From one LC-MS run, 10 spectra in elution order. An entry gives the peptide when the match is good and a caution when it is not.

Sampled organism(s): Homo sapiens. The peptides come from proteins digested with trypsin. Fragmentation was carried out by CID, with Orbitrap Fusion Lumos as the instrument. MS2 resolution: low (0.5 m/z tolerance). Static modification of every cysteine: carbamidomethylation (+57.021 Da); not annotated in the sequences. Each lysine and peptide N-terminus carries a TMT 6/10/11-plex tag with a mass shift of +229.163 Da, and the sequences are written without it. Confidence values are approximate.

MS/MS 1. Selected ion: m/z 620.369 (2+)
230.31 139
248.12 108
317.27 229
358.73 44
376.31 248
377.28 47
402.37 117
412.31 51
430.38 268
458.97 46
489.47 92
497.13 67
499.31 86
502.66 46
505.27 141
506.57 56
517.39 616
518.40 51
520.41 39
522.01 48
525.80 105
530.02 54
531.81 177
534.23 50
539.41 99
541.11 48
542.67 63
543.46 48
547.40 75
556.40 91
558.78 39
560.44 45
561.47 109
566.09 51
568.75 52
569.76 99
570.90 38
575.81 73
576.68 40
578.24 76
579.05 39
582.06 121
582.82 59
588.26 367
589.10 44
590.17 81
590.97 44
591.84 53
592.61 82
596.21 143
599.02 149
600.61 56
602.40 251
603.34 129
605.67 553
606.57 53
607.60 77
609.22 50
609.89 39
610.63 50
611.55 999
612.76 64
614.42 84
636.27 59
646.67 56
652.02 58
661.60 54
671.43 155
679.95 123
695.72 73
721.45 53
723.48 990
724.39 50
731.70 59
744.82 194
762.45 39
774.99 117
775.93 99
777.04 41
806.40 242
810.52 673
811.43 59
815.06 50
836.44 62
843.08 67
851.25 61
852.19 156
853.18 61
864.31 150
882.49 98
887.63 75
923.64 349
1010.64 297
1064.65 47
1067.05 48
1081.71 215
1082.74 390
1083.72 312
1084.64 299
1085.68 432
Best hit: SISPSYK [moderate, 80%]; alternatively other [very weak, 20%]
Assigned peaks: 317.27 is b1, 376.31 is y1, 377.28 is y1+i, 402.37 is a2, 412.31 is b2-H2O, 430.38 is b2, 489.47 is a3, 499.31 is b3-H2O, 517.39 is b3, 518.40 is b3+i, 539.41 is y2, 611.55 is parent-H2O²⁺, 614.42 is b4, 723.48 is y4, 724.39 is y4+i, 810.52 is y5, 811.43 is y5+i, 923.64 is y6

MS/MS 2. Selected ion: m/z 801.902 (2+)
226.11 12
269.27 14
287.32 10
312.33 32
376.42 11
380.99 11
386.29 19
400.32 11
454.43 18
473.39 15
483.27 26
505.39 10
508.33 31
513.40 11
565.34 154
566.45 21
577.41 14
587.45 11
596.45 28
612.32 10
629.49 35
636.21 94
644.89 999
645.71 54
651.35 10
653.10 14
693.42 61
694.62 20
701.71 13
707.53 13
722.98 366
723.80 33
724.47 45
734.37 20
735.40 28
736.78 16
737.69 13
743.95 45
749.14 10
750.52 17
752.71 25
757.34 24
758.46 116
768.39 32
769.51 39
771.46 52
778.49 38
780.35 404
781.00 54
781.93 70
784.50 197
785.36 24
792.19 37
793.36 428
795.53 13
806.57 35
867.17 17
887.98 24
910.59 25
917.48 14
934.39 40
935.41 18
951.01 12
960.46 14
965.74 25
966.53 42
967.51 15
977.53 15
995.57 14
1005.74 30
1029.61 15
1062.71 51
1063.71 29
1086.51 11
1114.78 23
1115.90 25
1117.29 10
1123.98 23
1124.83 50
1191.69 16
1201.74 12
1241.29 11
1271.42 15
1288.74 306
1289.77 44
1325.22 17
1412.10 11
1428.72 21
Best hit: no confident match

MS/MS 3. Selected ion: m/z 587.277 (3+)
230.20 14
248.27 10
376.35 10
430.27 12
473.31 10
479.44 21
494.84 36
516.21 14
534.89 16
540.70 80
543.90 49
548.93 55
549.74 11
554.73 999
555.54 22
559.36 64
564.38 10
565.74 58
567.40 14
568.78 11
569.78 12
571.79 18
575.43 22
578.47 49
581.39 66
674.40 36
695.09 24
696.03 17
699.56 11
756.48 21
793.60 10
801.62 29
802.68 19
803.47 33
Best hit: EDEAEGDDPLTPSR [very weak, 25%]; alternatively other [moderate, 75%]
Assigned peaks: 543.90 is y10²⁺, 575.43 is a3, 581.39 is parent-H2O³⁺, 674.40 is b4, 803.47 is b5

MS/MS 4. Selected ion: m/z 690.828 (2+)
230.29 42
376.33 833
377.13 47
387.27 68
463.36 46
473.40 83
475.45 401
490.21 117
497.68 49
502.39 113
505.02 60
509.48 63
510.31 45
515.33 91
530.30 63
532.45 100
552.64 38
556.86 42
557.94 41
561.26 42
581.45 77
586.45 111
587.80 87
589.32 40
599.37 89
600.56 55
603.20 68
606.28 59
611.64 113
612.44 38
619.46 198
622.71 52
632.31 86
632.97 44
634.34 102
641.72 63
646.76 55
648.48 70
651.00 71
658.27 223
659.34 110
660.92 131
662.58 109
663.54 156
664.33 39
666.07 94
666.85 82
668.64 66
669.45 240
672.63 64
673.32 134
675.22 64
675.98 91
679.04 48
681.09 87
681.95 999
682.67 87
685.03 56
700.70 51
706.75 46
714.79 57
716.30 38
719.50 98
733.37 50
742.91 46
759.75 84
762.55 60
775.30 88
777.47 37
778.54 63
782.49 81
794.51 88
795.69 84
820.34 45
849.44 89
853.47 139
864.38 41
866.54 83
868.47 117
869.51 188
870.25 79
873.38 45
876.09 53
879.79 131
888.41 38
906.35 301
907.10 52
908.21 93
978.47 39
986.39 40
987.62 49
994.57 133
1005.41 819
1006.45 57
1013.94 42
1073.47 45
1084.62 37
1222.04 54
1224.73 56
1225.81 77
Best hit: unknown

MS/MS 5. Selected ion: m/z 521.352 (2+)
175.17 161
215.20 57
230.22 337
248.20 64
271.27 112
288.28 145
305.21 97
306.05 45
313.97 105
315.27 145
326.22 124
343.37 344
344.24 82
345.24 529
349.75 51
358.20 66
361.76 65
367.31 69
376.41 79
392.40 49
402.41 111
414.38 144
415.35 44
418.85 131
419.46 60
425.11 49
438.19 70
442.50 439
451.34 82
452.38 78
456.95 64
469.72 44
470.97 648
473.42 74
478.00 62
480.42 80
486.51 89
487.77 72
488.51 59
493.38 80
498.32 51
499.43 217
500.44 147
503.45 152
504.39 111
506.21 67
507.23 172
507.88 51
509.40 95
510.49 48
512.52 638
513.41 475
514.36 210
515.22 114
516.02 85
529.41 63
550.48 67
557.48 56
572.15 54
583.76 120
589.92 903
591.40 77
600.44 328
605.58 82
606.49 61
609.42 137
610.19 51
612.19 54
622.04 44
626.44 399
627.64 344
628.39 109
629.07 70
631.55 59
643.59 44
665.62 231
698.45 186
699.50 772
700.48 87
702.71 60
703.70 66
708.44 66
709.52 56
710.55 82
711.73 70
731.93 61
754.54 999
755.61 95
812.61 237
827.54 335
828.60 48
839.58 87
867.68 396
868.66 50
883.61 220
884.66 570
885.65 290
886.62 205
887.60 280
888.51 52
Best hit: LVALQLR [moderate, 65%]; alternatively other [very weak, 35%]
Assigned peaks: 175.17 is y1, 288.28 is y2, 315.27 is a1, 343.37 is b1, 414.38 is a2, 442.50 is b2, 512.52 is parent-H2O²⁺, 529.41 is y4, 600.44 is y5, 626.44 is b4, 699.50 is y6, 700.48 is y6+i, 754.54 is b5, 755.61 is b5+i, 867.68 is b6, 868.66 is b6+i

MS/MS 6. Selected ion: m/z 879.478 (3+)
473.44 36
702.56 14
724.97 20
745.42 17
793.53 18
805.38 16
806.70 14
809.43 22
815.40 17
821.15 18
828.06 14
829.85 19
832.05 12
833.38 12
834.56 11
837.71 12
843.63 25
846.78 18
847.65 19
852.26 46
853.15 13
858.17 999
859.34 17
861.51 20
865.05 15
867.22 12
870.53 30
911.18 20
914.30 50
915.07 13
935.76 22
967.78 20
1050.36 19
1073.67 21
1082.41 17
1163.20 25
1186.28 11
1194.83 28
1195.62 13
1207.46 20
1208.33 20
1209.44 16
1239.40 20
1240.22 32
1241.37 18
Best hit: unidentified

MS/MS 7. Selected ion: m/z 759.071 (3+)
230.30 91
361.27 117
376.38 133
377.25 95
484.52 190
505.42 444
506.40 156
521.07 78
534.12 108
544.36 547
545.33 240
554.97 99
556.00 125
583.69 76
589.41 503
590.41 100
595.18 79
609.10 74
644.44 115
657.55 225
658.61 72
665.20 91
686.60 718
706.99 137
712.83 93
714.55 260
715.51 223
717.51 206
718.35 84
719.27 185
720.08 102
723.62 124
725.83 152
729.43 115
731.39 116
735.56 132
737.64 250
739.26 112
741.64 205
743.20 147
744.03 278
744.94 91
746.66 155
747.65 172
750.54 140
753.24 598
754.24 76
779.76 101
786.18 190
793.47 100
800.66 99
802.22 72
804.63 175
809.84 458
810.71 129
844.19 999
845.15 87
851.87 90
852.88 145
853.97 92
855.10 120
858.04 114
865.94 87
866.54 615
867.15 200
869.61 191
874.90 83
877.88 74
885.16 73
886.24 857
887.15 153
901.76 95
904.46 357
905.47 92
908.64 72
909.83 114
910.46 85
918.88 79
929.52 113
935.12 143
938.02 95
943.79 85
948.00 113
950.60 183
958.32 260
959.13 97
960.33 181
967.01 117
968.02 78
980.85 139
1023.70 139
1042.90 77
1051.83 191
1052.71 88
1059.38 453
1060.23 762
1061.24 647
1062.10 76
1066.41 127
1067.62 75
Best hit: MLDAEDIVNTARPDEK [weak, 40%]; alternatively other [weak, 60%]
Assigned peaks: 361.27 is b1, 376.38 is y1, 505.42 is y2, 506.40 is y2+i, 589.41 is b3, 590.41 is b3+i, 686.60 is y10²⁺, 717.51 is y4, 718.35 is y4+i, 744.03 is y11²⁺, 753.24 is parent-H2O³⁺, 844.19 is y13²⁺, 886.24 is b14²⁺, 901.76 is y14²⁺, 904.46 is b6, 905.47 is b6+i, 950.60 is b15²⁺, 958.32 is y15²⁺

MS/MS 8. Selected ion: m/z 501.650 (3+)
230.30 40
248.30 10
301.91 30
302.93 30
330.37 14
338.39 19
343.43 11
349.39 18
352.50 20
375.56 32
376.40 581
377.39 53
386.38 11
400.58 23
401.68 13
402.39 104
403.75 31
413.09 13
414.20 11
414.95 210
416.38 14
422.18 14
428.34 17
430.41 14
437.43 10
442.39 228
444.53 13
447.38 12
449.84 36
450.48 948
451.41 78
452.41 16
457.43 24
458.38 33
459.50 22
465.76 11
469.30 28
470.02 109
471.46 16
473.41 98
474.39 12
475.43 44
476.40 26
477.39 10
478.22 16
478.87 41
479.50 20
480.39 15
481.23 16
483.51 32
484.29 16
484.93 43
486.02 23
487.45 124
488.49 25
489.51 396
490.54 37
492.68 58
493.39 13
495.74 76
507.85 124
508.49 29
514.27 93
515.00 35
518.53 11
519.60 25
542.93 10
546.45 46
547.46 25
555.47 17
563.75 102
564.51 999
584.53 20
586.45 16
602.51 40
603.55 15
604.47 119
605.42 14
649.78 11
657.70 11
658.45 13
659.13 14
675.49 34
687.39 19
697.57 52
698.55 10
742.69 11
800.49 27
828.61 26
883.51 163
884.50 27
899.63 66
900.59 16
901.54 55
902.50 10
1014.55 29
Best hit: AAVIIMAVEK [very weak, 35%]; alternatively TASLGLAGKAR [very weak, 25%]; alternatively other [weak, 40%]
The evidence is split between these peptides.
Assigned peaks, taking the likeliest candidate: 376.40 is y1, 377.39 is y1+i, 414.95 is b6²⁺, 450.48 is b7²⁺, 487.45 is y2-H2O, 488.49 is y2-H2O+i, 507.85 is y7-H2O²⁺, 564.51 is b9²⁺, 604.47 is y3, 605.42 is y3+i, 675.49 is y4, 697.57 is b5, 698.55 is b5+i, 828.61 is b6, 899.63 is b7, 900.59 is b7+i

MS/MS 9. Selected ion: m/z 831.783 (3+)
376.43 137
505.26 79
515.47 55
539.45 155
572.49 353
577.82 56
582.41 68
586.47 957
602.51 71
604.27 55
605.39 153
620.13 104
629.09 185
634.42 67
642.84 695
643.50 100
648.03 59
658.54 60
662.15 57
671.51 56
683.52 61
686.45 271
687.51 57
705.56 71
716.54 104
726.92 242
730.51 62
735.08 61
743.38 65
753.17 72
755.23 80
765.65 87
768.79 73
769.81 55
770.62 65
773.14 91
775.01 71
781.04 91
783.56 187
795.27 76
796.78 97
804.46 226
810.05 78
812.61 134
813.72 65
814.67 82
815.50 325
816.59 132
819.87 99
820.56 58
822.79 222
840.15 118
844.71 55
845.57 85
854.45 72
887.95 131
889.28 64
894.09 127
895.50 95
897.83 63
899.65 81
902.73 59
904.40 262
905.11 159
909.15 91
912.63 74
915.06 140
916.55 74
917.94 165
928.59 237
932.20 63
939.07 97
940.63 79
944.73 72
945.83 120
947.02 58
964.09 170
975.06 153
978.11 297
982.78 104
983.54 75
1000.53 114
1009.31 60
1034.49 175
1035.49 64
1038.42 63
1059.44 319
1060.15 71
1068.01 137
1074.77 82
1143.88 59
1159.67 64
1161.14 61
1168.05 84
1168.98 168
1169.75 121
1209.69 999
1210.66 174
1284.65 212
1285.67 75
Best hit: IGDQEFDHLPALLEFYK [strong, 95%]
Calculated monoisotopic mass: 2492.3357 Da
Protein: Crk-like protein (CRKL, P46109)
Residues: 73-89
Order not fixed by the main ion series: I1-D3, Q4-D7, P10-A11
Assigned peaks: 376.43 is y1, 515.47 is b3, 539.45 is y2, 586.47 is b8²⁺, 605.39 is y8²⁺, 642.84 is b9²⁺, 662.15 is y9²⁺, 686.45 is y3, 687.51 is y3+i, 726.92 is b11²⁺, 730.51 is y10²⁺, 783.56 is b12²⁺, 815.50 is y4, 816.59 is y4+i, 840.15 is b13²⁺, 895.50 is b14-H2O²⁺, 904.40 is b14²⁺, 928.59 is y5, 978.11 is b15²⁺, 1034.49 is b7, 1035.49 is b7+i, 1059.44 is b16²⁺, 1209.69 is y8, 1210.66 is y8+i, 1284.65 is b9, 1285.67 is b9+i

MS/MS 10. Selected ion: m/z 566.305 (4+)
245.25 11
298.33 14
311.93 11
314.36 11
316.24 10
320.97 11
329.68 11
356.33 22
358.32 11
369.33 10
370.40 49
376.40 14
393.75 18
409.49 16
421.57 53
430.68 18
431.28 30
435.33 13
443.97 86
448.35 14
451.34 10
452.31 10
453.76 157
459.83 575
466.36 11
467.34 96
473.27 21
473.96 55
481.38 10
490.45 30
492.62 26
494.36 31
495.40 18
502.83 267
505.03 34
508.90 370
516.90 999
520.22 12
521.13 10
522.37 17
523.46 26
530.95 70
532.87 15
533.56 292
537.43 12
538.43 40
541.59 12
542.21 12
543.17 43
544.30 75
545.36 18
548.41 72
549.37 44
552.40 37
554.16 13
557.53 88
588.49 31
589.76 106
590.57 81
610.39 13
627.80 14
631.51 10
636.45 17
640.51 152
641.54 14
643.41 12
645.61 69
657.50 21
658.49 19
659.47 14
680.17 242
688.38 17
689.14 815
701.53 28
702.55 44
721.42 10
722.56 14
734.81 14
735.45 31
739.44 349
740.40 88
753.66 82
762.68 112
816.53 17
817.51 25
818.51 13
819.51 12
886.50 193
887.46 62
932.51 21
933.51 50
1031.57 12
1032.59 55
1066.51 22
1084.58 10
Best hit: no peptide assigned